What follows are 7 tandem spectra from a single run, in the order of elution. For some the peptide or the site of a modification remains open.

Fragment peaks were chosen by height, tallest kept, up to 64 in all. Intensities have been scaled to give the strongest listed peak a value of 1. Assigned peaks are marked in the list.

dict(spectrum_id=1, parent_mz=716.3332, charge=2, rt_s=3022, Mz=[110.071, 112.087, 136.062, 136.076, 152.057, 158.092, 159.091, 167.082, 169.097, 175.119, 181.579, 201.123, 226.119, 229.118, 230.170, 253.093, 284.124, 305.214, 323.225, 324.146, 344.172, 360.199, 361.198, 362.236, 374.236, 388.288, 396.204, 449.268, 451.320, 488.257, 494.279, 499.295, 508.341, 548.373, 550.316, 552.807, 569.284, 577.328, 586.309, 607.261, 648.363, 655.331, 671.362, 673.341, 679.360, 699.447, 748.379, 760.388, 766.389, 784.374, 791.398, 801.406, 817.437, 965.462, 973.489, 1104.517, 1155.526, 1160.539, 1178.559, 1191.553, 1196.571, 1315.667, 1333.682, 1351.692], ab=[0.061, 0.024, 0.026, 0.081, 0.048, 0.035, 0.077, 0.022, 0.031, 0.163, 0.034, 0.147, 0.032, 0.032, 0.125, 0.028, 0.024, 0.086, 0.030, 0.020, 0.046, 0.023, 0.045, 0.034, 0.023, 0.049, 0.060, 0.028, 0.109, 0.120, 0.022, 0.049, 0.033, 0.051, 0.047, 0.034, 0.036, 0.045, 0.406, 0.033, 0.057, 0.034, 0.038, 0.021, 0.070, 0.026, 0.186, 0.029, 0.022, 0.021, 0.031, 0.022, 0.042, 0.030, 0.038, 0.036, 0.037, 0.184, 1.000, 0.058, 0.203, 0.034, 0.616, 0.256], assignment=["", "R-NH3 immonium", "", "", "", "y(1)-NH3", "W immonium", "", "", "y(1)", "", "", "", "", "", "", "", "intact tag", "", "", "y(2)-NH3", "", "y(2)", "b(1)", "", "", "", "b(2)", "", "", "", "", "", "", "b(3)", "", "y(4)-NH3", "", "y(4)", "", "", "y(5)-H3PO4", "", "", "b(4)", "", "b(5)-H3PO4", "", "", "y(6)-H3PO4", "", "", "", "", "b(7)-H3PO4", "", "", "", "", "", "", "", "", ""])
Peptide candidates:
1. [TMTpro]-GSTES[Phospho]PQWR: 0.99

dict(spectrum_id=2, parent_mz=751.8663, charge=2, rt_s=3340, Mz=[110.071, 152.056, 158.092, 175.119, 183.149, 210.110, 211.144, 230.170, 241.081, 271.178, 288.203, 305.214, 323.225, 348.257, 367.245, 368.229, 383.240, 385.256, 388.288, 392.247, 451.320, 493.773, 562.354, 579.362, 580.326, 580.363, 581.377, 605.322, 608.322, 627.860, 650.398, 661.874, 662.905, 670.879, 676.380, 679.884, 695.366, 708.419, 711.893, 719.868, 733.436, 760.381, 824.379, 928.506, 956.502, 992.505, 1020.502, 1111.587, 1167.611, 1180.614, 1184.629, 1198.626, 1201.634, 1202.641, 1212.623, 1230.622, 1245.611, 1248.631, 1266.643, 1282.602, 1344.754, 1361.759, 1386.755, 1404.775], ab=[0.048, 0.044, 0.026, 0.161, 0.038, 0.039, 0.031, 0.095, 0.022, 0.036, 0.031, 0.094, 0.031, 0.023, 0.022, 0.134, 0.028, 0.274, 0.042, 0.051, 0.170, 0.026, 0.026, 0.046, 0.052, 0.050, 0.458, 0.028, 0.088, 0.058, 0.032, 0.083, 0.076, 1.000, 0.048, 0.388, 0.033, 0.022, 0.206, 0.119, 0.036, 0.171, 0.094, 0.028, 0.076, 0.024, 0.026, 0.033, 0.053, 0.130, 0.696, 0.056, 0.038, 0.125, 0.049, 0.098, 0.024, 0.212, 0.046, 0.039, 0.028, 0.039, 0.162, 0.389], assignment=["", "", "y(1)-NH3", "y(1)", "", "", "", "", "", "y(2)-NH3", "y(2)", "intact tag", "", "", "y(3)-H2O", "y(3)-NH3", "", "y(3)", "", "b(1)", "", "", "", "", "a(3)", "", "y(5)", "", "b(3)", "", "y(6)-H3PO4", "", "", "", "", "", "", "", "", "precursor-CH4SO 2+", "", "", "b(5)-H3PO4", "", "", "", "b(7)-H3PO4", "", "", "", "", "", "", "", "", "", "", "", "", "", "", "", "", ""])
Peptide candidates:
1. [TMTpro]-SSEM[Oxidation]S[Phospho]PVPLR: 0.99

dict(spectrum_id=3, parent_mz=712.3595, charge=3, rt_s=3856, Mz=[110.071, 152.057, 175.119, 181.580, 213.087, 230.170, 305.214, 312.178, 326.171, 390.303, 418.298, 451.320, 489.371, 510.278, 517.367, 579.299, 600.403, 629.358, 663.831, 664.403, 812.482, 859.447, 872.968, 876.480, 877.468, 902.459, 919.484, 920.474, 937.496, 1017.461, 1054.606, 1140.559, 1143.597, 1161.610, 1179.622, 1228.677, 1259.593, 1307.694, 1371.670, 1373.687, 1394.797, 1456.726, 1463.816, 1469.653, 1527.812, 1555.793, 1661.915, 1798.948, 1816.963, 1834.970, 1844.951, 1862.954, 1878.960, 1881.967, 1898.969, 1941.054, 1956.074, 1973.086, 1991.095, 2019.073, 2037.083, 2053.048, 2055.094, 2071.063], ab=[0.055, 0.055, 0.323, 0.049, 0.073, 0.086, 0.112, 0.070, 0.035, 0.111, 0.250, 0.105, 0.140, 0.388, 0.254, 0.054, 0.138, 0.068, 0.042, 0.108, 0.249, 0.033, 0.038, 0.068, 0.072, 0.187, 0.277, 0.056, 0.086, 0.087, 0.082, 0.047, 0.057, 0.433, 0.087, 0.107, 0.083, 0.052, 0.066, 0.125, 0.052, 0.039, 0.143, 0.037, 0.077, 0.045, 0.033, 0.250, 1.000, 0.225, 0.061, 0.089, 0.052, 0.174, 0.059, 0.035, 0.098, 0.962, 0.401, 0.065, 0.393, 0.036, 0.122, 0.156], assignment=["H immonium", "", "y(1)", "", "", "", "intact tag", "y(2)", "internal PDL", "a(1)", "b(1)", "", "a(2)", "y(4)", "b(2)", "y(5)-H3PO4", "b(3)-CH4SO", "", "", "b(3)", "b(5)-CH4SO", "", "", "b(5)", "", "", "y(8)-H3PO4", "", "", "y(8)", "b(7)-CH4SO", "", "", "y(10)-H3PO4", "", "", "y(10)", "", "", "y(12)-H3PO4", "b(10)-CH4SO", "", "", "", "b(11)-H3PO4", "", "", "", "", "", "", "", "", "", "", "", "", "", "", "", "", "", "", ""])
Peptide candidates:
1. [TMTpro]-IVM[Oxidation]PDLEPSRS[Phospho]PTHR: 0.98

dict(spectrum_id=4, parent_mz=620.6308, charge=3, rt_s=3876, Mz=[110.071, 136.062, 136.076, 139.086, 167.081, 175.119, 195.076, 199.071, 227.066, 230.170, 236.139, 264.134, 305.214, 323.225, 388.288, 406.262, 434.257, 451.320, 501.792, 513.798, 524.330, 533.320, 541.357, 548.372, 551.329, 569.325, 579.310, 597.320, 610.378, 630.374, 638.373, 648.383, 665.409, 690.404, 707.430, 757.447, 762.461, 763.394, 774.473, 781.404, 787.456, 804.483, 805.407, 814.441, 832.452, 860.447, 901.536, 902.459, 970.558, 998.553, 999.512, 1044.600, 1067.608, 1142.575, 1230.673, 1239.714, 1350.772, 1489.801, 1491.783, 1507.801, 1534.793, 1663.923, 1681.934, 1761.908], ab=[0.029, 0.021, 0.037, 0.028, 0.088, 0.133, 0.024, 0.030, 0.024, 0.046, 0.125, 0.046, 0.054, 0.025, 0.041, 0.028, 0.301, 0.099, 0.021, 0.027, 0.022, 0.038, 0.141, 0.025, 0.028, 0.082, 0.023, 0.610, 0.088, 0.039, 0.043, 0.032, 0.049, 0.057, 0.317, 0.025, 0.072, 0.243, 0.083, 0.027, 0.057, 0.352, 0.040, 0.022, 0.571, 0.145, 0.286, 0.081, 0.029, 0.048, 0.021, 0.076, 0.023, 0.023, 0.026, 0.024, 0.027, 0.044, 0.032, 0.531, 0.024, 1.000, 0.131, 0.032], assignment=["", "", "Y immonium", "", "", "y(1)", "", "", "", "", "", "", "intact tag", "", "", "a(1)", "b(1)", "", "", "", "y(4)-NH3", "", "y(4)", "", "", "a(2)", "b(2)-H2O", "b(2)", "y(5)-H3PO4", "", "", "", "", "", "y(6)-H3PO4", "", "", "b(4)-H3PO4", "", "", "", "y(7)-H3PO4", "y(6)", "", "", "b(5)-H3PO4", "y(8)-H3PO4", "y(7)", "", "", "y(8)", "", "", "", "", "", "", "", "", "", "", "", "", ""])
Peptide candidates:
1. [TMTpro]-EYPS[Phospho]PPPS[Phospho]PLRR: 0.99

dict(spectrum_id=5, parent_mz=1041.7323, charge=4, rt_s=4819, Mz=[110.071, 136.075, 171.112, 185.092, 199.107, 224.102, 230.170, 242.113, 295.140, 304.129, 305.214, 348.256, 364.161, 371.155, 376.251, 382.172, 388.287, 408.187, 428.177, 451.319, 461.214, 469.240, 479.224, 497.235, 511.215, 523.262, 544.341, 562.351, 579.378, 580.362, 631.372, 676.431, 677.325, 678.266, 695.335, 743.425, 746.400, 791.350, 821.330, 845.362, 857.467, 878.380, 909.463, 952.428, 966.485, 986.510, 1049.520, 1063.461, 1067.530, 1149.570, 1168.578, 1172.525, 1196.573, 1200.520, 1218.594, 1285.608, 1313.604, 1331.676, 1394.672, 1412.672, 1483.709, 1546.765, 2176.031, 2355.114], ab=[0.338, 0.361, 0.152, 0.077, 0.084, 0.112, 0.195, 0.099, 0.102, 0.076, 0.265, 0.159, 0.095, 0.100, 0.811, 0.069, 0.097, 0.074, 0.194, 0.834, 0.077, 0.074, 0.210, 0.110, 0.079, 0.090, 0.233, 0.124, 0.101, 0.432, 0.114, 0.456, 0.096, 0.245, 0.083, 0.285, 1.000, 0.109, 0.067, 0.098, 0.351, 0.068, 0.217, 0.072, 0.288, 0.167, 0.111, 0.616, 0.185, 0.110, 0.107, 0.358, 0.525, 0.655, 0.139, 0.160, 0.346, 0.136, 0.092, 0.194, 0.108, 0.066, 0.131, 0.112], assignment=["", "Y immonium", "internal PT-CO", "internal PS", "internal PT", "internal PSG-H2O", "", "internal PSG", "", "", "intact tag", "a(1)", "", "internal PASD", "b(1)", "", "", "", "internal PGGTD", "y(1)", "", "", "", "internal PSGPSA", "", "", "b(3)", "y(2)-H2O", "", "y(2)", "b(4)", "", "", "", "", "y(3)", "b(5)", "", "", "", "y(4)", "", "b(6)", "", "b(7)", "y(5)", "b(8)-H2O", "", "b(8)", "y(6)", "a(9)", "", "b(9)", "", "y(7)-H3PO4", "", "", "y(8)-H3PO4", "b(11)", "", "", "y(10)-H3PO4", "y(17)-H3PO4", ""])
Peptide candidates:
1. [TMTpro]-APASDYGTEPTPSGPSAPGGTDTTSQLS[Phospho]YENYEK[TMTpro]: 0.98

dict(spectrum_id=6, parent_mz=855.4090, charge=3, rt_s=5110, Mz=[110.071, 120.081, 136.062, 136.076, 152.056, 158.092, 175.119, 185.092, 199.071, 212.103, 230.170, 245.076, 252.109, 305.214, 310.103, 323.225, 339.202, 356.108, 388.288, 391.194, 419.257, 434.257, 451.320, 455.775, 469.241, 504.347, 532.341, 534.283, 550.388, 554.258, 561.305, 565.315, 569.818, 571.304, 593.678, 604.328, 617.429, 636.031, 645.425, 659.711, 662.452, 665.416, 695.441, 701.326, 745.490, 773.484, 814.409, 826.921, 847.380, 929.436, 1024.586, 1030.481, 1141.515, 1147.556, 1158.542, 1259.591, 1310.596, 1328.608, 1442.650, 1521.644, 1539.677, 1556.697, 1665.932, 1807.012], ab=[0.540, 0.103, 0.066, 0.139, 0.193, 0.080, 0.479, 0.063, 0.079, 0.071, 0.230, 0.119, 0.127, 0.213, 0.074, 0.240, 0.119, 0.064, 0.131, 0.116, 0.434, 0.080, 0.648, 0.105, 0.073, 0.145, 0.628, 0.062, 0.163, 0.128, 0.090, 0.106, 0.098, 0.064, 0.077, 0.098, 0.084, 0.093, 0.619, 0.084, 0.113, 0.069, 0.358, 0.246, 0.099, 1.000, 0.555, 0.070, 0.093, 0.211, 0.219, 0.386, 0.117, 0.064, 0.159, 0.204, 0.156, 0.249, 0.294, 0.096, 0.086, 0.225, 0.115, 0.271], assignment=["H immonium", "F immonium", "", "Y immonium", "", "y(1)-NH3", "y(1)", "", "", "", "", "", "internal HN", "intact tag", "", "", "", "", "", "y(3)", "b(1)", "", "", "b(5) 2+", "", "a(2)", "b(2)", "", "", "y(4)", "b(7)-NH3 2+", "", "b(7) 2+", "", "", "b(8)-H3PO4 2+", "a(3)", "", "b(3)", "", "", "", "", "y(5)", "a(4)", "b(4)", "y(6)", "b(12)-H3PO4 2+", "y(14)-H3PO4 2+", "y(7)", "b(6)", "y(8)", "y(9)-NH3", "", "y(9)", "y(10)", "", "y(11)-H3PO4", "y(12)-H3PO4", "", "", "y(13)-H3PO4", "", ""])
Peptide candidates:
1. [TMTpro]-NLLQHNNS[Phospho]TQTDIFYTDR: 0.99

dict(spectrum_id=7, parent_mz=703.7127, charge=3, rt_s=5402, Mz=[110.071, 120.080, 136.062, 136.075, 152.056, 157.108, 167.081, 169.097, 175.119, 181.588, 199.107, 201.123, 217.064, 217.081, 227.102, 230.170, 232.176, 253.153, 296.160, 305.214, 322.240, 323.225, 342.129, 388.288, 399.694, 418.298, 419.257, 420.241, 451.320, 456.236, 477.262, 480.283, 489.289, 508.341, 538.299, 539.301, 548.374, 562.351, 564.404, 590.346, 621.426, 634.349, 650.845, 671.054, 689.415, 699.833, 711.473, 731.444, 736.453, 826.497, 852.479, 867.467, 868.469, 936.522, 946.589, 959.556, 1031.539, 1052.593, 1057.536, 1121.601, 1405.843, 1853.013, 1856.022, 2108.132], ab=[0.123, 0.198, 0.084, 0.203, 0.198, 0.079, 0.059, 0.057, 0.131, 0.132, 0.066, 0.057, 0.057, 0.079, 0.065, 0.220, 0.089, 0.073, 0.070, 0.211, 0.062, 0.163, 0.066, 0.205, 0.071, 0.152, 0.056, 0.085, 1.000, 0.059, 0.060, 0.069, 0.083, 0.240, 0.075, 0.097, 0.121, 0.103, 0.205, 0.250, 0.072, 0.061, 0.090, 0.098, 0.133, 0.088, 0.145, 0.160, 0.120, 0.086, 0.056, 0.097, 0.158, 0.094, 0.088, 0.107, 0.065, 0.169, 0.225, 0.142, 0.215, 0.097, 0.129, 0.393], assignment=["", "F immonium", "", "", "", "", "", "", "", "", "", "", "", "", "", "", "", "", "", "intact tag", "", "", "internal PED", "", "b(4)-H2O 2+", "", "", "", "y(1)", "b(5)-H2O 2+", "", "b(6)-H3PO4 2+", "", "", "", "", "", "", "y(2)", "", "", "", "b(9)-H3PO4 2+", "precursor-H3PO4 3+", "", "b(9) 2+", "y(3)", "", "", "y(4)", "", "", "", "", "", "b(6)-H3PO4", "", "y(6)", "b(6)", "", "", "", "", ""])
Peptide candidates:
1. [TMTpro]-RSTS[Phospho]LQPEDFIK[TMTpro]: 0.55
2. [TMTpro]-RST[Phospho]SLQPEDFIK[TMTpro]: 0.20
3. [TMTpro]-RS[Phospho]TSLQPEDFIK[TMTpro]: 0.15
The fragments leave the site open.

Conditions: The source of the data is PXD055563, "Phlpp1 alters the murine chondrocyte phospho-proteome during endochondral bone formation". In terms of species, the sample is from Mus musculus. The protease used was trypsin. The instrument used was Orbitrap Fusion Lumos.